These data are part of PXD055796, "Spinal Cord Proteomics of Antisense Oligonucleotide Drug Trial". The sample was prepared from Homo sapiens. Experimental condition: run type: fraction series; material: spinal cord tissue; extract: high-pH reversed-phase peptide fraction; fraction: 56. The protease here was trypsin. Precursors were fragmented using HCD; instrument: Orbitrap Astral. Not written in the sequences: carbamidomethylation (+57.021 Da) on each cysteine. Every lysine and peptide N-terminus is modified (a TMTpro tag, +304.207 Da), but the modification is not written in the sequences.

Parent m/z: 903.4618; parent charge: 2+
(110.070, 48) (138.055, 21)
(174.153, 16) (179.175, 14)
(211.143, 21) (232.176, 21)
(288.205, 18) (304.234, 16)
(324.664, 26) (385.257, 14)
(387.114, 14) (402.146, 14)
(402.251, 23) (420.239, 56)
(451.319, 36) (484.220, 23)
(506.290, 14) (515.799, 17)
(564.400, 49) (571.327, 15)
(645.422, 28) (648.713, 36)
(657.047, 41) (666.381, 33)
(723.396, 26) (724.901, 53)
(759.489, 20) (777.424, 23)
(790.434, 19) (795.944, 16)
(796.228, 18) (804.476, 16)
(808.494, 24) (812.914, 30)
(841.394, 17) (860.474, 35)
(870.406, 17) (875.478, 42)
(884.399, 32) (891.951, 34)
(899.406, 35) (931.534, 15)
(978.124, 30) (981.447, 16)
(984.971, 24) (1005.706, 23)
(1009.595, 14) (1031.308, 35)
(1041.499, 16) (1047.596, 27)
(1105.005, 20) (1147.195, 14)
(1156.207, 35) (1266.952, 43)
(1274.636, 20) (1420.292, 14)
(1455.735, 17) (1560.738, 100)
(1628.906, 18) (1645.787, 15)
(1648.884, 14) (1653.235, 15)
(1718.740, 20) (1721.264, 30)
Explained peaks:
- 451.319: y1+ +K
- 841.394: y4+ +DCD
- 420.239: b1+ +D
- 666.381: b3+ +FV
- 723.396: b4+ +G
Peptide call: DFVGLEDCDK
Confidence in the match: good
Calculated mass: 1804.9162 Da
Precursor mass error: -4.0 ppm
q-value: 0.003
Protein match: Intraflagellar transport protein 140 homolog (IFT140, Q96RY7)
Protein positions: 761-770
Organism: Homo sapiens
Precursor neutral mass: 1804.909 Da